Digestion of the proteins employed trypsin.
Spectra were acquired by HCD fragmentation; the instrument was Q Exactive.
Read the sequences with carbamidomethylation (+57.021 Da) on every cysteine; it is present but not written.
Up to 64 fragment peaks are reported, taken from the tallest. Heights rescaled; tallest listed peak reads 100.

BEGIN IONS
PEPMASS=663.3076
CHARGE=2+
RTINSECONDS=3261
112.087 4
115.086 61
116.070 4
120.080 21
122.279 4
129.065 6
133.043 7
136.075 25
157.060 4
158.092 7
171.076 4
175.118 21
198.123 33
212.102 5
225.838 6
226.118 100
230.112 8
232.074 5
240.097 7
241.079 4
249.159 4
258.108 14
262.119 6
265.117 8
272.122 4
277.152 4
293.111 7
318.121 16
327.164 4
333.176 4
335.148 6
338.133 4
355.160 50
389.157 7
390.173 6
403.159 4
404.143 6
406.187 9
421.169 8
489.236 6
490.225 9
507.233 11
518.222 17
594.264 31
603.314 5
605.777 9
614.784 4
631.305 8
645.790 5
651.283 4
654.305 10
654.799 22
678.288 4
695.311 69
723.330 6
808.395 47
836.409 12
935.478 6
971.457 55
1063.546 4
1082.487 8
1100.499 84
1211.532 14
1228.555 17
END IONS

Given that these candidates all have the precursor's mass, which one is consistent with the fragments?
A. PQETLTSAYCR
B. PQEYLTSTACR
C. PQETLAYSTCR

B
Matched b and y ion counts: 8 for A, 15 for B and 8 for C.

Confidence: 0.99
Interpreted peaks: immonium R-NH3 = 112.087, immonium C(cam) = 133.043, immonium Y = 136.075, y1-NH3 = 158.092, y1 = 175.118, a2 = 198.123, b2 = 226.118, int. QE-CO = 230.112, int. AC = 232.074, int. QE-H2O = 240.097, int. YL-CO = 249.159, int. QE = 258.108, int. EY-CO = 265.117, int. YL = 277.152, int. EY = 293.111, y2-NH3 = 318.121, a3 = 327.164, y2 = 335.148, b3-NH3 = 338.133, b3 = 355.160, y3-NH3 = 389.157, int. QEY-H2O = 403.159, y3 = 406.187, int. QEY = 421.169, a4 = 490.225, y4 = 507.233, b4 = 518.222, y5 = 594.264, a5 = 603.314, y10-H2O(2+) = 605.777, y10(2+) = 614.784, b5 = 631.305, prec-H2O(2+) = 654.305, prec-NH3(2+) = 654.799, y6-NH3 = 678.288, y6 = 695.311, y7 = 808.395, y8 = 971.457, y9-H2O = 1082.487, y9 = 1100.499, y10-NH3 = 1211.532, y10 = 1228.555